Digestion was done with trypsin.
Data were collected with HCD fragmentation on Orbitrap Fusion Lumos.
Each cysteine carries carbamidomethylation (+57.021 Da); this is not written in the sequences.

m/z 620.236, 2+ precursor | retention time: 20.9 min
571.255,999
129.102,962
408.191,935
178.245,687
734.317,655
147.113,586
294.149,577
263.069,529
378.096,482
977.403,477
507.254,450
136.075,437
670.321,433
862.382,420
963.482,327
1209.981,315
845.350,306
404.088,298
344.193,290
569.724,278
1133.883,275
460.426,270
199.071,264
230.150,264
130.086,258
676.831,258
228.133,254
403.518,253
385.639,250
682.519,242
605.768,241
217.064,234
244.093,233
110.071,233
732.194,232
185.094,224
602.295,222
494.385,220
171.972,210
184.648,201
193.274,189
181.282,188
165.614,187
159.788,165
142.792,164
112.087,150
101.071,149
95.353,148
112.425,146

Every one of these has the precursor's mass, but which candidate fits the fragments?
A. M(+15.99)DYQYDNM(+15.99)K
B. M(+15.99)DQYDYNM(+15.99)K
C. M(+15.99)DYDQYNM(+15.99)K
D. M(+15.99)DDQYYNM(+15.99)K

D
Matched ions (b and y): 5 for A, 6 for B, 6 for C and 9 for D.

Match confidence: very strong, 99%
What each peak is: 147.113 [y1], 294.149 [y2], 408.191 [y3], 571.255 [y4], 734.317 [y5], 862.382 [y6], 977.403 [y7], 263.069 [b2], 378.096 [b3], 129.102 [y1-H2O], 130.086 [y1-NH3], 230.150 [y2-CH4SO], 344.193 [y3-CH4SO], 507.254 [y4-CH4SO], 670.321 [y5-CH4SO], 845.350 [y6-NH3], 199.071 [b2-CH4SO], 101.071 [immonium Q], 136.075 [immonium Y]